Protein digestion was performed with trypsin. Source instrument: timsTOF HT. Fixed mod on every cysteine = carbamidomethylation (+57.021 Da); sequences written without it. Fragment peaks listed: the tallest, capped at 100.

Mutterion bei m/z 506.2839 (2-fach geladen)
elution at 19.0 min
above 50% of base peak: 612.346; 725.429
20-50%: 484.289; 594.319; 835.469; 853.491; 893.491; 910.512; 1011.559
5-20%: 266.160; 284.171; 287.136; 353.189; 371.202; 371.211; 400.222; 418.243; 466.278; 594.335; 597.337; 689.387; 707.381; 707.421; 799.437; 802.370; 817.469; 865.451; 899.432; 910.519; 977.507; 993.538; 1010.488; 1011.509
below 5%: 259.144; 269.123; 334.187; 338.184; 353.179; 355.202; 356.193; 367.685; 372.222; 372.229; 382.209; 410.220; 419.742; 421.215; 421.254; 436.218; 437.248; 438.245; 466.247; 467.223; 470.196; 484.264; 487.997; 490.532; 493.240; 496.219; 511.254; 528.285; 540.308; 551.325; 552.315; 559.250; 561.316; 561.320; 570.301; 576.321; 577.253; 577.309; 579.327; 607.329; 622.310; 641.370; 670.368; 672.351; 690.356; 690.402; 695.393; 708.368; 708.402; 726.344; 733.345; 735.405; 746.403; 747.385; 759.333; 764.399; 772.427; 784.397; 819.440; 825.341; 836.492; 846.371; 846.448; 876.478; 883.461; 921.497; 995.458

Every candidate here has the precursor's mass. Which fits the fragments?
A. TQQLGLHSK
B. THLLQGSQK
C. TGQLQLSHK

Option C.

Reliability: almost certain
Assignments:
284.171  y2
371.202  y3
484.289  y4
612.346  y5
725.429  y6
853.491  y7
910.512  y8
287.136  b3
400.222  b4
528.285  b5
641.370  b6
865.451  b8
266.160  y2-18
353.189  y3-18
466.278  y4-18
594.335  y5-18
707.421  y6-18
708.402  y6-17
835.469  y7-18
418.243  y7-18^2+
893.491  y8-17
269.123  b3-18
382.209  b4-18
511.254  b5-17
259.144  a3
372.222  a4
1011.559  parent
338.184  internal-LSH